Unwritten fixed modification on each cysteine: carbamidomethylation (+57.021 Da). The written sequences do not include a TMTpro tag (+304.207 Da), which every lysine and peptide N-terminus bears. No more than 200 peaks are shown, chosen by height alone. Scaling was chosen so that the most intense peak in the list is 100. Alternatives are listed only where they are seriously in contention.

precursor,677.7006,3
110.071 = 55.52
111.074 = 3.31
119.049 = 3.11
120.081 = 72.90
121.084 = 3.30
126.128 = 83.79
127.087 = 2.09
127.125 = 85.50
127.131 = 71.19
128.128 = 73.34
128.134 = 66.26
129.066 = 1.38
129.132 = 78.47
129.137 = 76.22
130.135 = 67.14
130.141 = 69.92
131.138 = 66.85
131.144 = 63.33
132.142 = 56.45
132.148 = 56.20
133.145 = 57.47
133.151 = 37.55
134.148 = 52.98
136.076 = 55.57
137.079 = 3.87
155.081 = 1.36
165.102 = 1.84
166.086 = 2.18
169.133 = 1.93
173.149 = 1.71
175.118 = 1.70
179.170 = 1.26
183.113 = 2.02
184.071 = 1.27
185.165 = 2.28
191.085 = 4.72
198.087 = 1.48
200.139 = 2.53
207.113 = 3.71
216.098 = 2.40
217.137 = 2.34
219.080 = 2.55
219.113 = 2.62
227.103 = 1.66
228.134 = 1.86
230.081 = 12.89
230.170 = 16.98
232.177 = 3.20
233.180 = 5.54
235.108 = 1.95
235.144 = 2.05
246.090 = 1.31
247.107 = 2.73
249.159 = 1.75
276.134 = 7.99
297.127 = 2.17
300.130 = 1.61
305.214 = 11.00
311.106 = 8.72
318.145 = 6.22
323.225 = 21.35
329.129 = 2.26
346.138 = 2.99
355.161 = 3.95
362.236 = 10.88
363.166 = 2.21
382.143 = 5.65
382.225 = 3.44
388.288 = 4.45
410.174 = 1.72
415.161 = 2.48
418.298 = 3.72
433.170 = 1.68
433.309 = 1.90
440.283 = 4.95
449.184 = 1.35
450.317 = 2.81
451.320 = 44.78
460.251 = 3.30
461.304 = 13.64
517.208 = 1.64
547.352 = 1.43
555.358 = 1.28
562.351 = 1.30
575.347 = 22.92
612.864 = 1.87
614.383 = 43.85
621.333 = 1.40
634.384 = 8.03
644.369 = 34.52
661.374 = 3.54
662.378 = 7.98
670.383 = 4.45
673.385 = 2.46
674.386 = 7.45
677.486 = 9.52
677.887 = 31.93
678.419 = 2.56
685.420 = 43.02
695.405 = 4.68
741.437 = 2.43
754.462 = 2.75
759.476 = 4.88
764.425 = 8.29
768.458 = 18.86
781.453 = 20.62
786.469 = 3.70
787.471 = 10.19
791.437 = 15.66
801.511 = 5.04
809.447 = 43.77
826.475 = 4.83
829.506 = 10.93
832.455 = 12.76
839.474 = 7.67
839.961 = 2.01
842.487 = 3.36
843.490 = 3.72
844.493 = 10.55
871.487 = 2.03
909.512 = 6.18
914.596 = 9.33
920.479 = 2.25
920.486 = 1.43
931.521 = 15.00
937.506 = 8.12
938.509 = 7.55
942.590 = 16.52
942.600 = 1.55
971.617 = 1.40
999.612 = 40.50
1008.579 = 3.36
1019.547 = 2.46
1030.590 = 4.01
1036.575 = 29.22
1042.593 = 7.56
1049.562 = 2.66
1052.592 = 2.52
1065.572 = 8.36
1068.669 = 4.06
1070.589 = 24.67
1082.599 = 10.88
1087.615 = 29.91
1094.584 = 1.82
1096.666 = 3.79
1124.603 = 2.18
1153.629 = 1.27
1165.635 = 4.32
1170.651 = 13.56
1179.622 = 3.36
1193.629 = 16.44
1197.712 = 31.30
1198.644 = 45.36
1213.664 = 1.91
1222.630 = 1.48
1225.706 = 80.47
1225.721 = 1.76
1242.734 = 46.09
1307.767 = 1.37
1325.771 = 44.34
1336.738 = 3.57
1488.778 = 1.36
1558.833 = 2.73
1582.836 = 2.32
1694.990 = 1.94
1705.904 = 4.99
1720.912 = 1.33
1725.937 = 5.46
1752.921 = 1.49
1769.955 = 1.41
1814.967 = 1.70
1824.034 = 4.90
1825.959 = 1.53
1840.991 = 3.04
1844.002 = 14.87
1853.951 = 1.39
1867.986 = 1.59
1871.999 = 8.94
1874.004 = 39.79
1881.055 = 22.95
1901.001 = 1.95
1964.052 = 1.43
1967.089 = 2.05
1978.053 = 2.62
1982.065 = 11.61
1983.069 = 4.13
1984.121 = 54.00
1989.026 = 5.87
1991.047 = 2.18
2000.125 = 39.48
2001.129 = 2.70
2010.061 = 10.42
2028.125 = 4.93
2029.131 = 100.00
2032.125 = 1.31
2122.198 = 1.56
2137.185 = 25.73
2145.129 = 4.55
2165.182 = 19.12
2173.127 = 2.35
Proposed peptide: GVNSFQVYM[Oxidation]AYK (99%)
Molecular formula: C81[13C]14H145N17[15N]4O25S | Bonds covered: 11 of 11 | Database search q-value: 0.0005 | Residues the ladder does not order: none
Interpreted peaks: y1 at 451.32 | y2 at 614.38 | y3 at 685.42 | y4 at 832.46 | y6 at 1094.58 | b1 at 362.24 | b2 at 461.30 | b3 at 575.35 | b4 at 662.38 | b5 at 809.45 | b6 at 937.51 | b7 at 1036.58 | y4-CH4SO at 768.46 | y5-CH4SO at 931.52 | y6-CH4SO at 1030.59 | b4-H2O at 644.37 | b5-H2O at 791.44 | b6-NH3 at 920.48 | b7-NH3 at 1019.55 | a2 at 433.31 | a3 at 547.35 | a4 at 634.38 | a5 at 781.45 | a6 at 909.51 | a7 at 1008.58 | internal SFQ at 363.17 | internal YM[Oxidation]A at 382.14 | internal VYM[Oxidation] at 410.17 | immonium F at 120.08 | immonium Y at 136.08 | intact tag at 305.21 | reporter ion at 126.13 | reporter ion at 127.13 | reporter ion at 127.13 | reporter ion at 128.13 | reporter ion at 128.13 | reporter ion at 129.13 | reporter ion at 129.14 | reporter ion at 130.14 | reporter ion at 130.14 | reporter ion at 131.14 | reporter ion at 131.14 | reporter ion at 132.14 | reporter ion at 132.15 | reporter ion at 133.15 | reporter ion at 133.15 | reporter ion at 134.15 | immonium F iso1 at 121.08 | immonium Y iso1 at 137.08 | b6 iso1 at 938.51

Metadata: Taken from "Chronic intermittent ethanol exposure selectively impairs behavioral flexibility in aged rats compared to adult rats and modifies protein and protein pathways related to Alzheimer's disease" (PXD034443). This one is from Rattus norvegicus. Recorded for this sample: material: hippocampus; time: young adult (8 weeks old at start); tmt mix: ethanol gavage and water gavage rats; fraction: 13. Digestion was done with trypsin. The mass spectrometer was Q Exactive HF.